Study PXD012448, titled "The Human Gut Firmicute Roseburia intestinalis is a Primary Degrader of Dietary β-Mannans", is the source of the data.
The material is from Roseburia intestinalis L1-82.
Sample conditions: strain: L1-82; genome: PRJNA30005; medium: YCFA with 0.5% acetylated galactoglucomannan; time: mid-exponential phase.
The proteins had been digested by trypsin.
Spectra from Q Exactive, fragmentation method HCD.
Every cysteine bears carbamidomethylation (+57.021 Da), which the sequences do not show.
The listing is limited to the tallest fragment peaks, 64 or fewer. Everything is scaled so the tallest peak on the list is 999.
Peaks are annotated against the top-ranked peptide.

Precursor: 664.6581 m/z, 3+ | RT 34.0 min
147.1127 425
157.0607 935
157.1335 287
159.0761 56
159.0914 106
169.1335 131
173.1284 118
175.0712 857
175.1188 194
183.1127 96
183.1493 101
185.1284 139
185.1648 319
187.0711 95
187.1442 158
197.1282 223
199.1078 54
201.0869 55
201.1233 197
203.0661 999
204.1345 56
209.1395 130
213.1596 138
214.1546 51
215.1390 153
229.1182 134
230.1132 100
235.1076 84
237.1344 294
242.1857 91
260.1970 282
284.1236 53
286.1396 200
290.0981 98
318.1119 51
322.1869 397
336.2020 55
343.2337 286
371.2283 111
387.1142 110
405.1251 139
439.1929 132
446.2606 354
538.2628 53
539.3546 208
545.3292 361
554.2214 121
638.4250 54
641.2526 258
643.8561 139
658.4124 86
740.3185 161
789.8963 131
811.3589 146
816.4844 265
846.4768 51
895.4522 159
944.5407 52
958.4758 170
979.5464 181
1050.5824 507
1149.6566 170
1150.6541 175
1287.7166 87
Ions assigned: 147.1127 [y_1 +K] | 260.1970 [y_2 +I] | 446.2606 [y_4 +GE] | 545.3292 [y_5 +V] | 658.4124 [y_6 +I] | 816.4844 [y_8 +GT] | 979.5464 [y_9 +Y] | 1050.5824 [y_10 +A] | 1149.6566 [y_11 +V] | 643.8561 [y_12^2 +H] | 895.4522 [y_17^2] | 203.0661 [b_2 +SD] | 290.0981 [b_3 +S] | 405.1251 [b_4 +D] | 242.1857 [y_2-H2O] | 371.2283 [y_3-H2O] | 387.1142 [b_4-H2O] | 175.0712 [a_2] | 159.0761 [internal GT] | 185.1648 [internal IV-CO] | 187.0711 [internal GE] | 187.1442 [internal TI-CO] | 197.1282 [internal TI-H2O] | 209.1395 [internal VH-CO] | 213.1596 [internal IV] | 215.1390 [internal TI] | 235.1076 [internal AY] | 237.1344 [internal VH] | 286.1396 [internal VGE] | 336.2020 [internal VHV] | 439.1929 [internal SDVH] | 1150.6541 [y_11 isotope]
Putative peptide: SDSDSDVHVAYGTIVGEIK
Estimated probability: 99%
Other contenders: -
Modifications: none
Molecular formula: C85H134N22O33
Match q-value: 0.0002
Residues the ladder does not order: S1-D2, S5-V7, G12-T13, G16-E17